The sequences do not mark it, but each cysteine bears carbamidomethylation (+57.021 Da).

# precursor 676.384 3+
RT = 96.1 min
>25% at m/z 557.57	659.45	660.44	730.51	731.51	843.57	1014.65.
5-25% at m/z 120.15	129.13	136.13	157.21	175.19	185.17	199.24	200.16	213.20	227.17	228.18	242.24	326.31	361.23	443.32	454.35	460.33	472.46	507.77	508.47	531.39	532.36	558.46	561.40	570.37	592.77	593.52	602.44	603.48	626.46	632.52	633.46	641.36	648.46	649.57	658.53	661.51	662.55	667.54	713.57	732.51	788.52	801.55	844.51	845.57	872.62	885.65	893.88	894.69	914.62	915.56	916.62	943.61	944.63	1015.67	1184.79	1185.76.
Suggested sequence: LLVQPSYAAAVAIAGAAVADR (99%)
Share of listed intensity explained: 68% | Cleavages seen: 16 of 20 | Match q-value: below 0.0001 | From protein: Transmembrane protein (TGME49_258590, S8F3Z0) | Neutral mass: 2026.130 Da
Identified fragments: 659.45 -> y7 | 730.51 -> y8 | 660.44 -> y7 isotope | 731.51 -> y8 isotope | 1014.65 -> b10 | 557.57 -> b11²⁺ | 843.57 -> y9 | 507.77 -> b10²⁺ or y11²⁺ | 531.39 -> y5 | 914.62 -> y10 | 175.19 -> y1 | 472.46 -> b9²⁺ | 1015.67 -> b10 isotope | 227.17 -> b2 | 844.51 -> y9 isotope | 602.44 -> y6 | 943.61 -> b9 | 649.57 -> b13²⁺ | 460.33 -> y4 | 199.24 -> a2 | 454.35 -> b4 | 443.32 -> y4-NH3 | 1184.79 -> b12 | 532.36 -> y5 isotope | 1185.76 -> b12 isotope | 157.21 -> y1-H2O | 361.23 -> y3 | 872.62 -> b8 | 944.63 -> b9 isotope | 136.13 -> imm. Y | 326.31 -> b3 | 603.48 -> y6 isotope | 801.55 -> b7

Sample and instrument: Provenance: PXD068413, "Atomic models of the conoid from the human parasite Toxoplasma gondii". In terms of species, the sample is from Toxoplasma gondii. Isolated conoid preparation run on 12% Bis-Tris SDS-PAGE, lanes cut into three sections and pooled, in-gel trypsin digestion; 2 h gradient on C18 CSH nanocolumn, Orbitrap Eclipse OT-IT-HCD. Protein digestion was performed with trypsin. Instrument for these spectra: Orbitrap Eclipse. Low-resolution MS/MS; allow 0.5 m/z on fragment masses.